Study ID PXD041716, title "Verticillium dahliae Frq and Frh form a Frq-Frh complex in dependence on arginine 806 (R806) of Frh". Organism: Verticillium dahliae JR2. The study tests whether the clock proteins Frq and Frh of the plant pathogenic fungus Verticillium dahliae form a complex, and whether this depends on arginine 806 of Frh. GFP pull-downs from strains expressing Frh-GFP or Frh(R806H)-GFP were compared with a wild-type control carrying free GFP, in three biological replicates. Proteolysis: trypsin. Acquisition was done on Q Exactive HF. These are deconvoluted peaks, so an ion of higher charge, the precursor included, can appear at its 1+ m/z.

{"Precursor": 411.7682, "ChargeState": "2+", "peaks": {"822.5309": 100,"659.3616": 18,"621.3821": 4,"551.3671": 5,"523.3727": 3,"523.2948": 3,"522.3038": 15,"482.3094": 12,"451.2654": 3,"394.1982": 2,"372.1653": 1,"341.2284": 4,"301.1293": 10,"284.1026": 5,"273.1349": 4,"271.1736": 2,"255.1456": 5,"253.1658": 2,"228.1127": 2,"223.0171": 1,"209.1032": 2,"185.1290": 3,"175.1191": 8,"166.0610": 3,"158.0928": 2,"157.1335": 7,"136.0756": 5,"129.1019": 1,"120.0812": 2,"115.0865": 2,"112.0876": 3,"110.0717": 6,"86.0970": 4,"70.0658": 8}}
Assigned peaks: 175.1191 y1, 482.3094 y4, 185.1290 b2, 341.2284 b3, 551.3671 b5, 158.0928 y1-NH3, 255.1456 y2-NH3, 621.3821 y5-NH3, 157.1335 a2, 523.3727 a5, 822.5309 precursor, 70.0658 immonium P, 86.0970 immonium L/I, 112.0876 immonium R-NH3
Plausible peptides:
1. LARPLPR (95%)
Molecular formula: C37H67N13O8; Monoisotopic mass: 821.5236 Da; Precursor error: -2.1 ppm; Share of listed intensity explained: 65%; Organism: Verticillium dahliae; Precursor neutral mass: 821.522 Da; Order taken from the database: L1-A2, P4-L5